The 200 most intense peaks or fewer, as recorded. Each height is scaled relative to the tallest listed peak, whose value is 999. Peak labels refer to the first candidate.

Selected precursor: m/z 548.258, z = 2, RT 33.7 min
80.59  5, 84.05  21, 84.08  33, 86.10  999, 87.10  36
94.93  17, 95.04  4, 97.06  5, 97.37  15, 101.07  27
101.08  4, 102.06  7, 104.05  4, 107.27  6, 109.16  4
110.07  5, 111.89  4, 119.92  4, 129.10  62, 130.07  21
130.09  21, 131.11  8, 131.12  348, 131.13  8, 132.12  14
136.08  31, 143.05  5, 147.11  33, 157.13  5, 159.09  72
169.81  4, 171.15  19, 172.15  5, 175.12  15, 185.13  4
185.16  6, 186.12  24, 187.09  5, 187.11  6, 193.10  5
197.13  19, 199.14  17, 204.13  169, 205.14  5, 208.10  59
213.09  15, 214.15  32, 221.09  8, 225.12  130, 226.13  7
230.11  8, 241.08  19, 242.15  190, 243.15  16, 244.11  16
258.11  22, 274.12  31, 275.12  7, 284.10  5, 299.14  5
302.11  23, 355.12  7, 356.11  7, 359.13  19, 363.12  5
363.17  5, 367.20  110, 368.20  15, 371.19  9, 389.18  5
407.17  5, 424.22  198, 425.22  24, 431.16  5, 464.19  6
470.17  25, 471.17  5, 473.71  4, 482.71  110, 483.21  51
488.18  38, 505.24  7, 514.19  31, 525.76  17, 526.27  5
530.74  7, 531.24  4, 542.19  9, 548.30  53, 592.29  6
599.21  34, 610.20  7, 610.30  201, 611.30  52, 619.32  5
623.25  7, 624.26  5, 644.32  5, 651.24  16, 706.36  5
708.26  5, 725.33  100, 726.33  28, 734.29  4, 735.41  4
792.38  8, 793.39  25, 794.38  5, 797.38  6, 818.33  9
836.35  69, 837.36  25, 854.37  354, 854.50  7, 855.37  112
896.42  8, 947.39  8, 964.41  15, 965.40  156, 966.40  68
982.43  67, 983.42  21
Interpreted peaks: y1+ = 147.11, y2+ = 204.13, y3+ = 367.20, y4+ = 424.22, y5+ = 610.30, y6+ = 725.33, y6++ = 363.17, y7+ = 854.37, y8+ = 982.43, b2+ = 242.15, b3+ = 371.19, y1-H2O+ = 129.10, y1-NH3+ = 130.09, y2-H2O+ = 186.12, y2-NH3+ = 187.11, y7-H2O+ = 836.35, y8-H2O+ = 964.41, y8-NH3+ = 965.40, y8-H2O++ = 482.71, b2-NH3+ = 225.12, a2+ = 214.15, internal GY-CO = 193.10, internal GY = 221.09, internal QE-CO = 230.11, internal WG = 244.11, internal QE = 258.11, internal DW-CO = 274.12, internal DW = 302.11, internal DWG = 359.13, internal WGY = 407.17, internal EDW = 431.16, internal WGYG = 464.19, internal EDWG = 488.18, Imm-E-H2O = 84.05, Imm-K-NH3 = 84.08, Imm-L/I = 86.10, Imm-Q = 101.07, Imm-E = 102.06, Imm-Y = 136.08, Imm-W = 159.09, Imm-L/I isotope = 87.10, y2+ isotope = 205.14, b2-NH3+ isotope = 226.13, b2+ isotope = 243.15, internal DW-CO isotope = 275.12, y3+ isotope = 368.20, y4+ isotope = 425.22, y8-H2O++ isotope = 483.21, y5+ isotope = 611.30, y6+ isotope = 726.33, y7-H2O+ isotope = 837.36, y7+ isotope = 855.37, y8-NH3+ isotope = 966.40, y8+ isotope = 983.42
Leading candidate: LQEDWGYGK
Assignment confidence: confident, 99%
Cleavages seen: 8 of 8
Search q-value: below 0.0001
Protein: Bacterioferritin (Pden_0616, A1AZN4)
Protein's organism: Paracoccus denitrificans
Neutral mass: 1094.501 Da
Residues the ladder does not order: none

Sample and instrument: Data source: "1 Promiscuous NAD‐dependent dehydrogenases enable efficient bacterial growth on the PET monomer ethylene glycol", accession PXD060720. The sample under study is from Paracoccus denitrificans SD1. Recorded for this sample: material: cells. The digestion used trypsin. How were the spectra acquired? On Orbitrap Exploris 480, using HCD.